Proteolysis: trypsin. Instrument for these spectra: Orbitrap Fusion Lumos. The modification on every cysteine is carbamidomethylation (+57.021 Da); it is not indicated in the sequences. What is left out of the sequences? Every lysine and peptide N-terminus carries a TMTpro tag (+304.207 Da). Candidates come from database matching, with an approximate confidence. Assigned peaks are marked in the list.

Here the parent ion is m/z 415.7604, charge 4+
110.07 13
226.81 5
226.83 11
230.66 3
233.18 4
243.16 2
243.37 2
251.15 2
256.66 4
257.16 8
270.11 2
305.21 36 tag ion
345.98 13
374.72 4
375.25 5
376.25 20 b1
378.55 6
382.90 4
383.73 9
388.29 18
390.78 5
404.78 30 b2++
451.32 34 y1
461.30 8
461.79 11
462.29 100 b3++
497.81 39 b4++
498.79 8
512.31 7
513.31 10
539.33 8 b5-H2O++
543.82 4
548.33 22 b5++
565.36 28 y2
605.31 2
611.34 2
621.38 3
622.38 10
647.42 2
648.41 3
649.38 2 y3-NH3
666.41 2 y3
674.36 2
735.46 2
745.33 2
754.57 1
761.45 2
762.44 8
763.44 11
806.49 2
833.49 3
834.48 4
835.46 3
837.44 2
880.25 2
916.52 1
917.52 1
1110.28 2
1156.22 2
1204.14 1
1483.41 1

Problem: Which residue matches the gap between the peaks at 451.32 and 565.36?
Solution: The gap equals 114.04 and corresponds to asparagine (N), which has a residue mass of 114.04.

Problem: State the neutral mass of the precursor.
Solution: That works out to 1659.012 Da: (m/z − 1.00728) × 4.

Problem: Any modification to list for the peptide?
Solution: Negative.

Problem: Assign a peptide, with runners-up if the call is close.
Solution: AKDATNK, very high

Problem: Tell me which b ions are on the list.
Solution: b1, b2, b3, b4 and b5.

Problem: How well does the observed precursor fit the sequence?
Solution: Theory gives m/z 415.7607; the error is then -0.7 ppm.

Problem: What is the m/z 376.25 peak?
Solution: Peak m/z 376.25 -> b1: the first residue (A), charge 1+.

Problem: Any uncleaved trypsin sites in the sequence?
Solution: 1 skipped, after K2.